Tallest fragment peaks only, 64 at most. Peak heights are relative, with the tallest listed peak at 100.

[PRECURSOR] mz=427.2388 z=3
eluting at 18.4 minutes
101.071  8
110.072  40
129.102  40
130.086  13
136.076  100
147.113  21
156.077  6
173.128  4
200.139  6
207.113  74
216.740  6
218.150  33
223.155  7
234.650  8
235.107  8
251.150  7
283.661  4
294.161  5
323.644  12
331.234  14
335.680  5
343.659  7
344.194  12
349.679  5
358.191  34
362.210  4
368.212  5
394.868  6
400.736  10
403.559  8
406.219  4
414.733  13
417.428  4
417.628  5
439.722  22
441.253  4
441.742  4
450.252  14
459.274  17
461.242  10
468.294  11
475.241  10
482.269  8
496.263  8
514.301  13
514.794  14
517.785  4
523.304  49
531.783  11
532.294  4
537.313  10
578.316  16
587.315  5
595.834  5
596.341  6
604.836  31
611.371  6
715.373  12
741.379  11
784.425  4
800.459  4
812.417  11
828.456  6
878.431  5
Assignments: 147.113 is y1, 218.150 is y2, 331.234 is y3, 468.294 is y4, 234.650 is y4 2+, 459.274 is y8 2+, 523.304 is y9 2+, 604.836 is y10 2+, 403.559 is y10 3+, 235.107 is b2, 812.417 is b7, 475.241 is b8 2+, 531.783 is b9 2+, 129.102 is y1-H2O, 130.086 is y1-NH3, 200.139 is y2-H2O, 514.794 is y9-NH3 2+, 207.113 is a2, 784.425 is a7, 223.155 is internal-HI-CO, 251.150 is internal-HI, 101.071 is imm Q, 110.072 is imm H, 136.076 is imm Y
First choice: AYQVRGHHIAK
Certainty: high
Close rivals: n/a
Molecular formula: C57H90N20O14; Theoretical neutral mass: 1278.6945 Da; Mass error: +0.0 ppm; Matched intensity: 63%; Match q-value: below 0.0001; Neutral mass: 1278.695 Da

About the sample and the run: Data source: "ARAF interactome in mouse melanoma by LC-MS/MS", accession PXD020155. This one is from Mus musculus. Experimental condition: strain: NRAS-mutated mouse melanoma cells; material: cultured melanoma cells; medium: HAM F-12 with 10% fetal bovine serum; extract: anti-ARAF immunoprecipitation, on-bead tryptic digest. Enzymatic digestion was performed using trypsin. Fragmentation was carried out by HCD, with Q Exactive HF-X as the instrument.